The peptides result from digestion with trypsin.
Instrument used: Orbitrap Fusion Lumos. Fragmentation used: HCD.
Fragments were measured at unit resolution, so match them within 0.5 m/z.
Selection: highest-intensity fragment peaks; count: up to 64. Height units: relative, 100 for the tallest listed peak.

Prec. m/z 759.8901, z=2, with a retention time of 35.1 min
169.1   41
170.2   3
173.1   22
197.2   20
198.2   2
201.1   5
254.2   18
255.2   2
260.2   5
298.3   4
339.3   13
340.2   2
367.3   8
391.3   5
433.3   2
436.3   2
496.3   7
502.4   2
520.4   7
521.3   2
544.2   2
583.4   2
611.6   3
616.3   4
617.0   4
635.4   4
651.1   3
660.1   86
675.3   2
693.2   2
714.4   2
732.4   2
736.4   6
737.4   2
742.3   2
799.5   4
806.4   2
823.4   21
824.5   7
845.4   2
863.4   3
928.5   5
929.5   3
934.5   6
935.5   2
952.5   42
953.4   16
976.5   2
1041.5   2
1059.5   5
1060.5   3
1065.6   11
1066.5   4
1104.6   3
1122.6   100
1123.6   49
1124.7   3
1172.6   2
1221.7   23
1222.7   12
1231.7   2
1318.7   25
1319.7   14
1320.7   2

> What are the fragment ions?
m/z 260.2: y2 +LK
m/z 391.3: y3 +M
m/z 520.4: y4 +E
m/z 635.4: y5 +D
m/z 736.4: y6 +T
m/z 823.4: y7 +S
m/z 952.5: y8 +E
m/z 1065.6: y9 +I
m/z 1122.6: y10 +G
m/z 1221.7: y11 +V
m/z 611.6: y11(2+)
m/z 1318.7: y12 +P
m/z 660.1: y12(2+)
m/z 201.1: b2 +SI
m/z 298.3: b3 +P
m/z 806.4: y7-NH3
m/z 934.5: y8-H2O
m/z 1104.6: y10-H2O
m/z 436.3: b5-H2O
m/z 173.1: a2
m/z 521.3: y4 M+1
m/z 737.4: y6 M+1
m/z 824.5: y7 M+1
m/z 953.4: y8 M+1
m/z 1066.5: y9 M+1
m/z 1123.6: y10 M+1
m/z 1222.7: y11 M+1
m/z 1319.7: y12 M+1

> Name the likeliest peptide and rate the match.
SIPVGIESTDEMLK
Probability correct: 0.99

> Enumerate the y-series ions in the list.
y2, y3, y4, y5, y6, y7, y8, y9, y10, y11 and y12.

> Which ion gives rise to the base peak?
m/z 1122.6 is due to y10, that is, the last 10 residues (GIESTDEMLK), charge 1+.

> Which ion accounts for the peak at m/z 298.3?
Ion b3 is the peak at m/z 298.3: the first 3 residues (SIP), charge 1+.

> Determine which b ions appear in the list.
b2 and b3.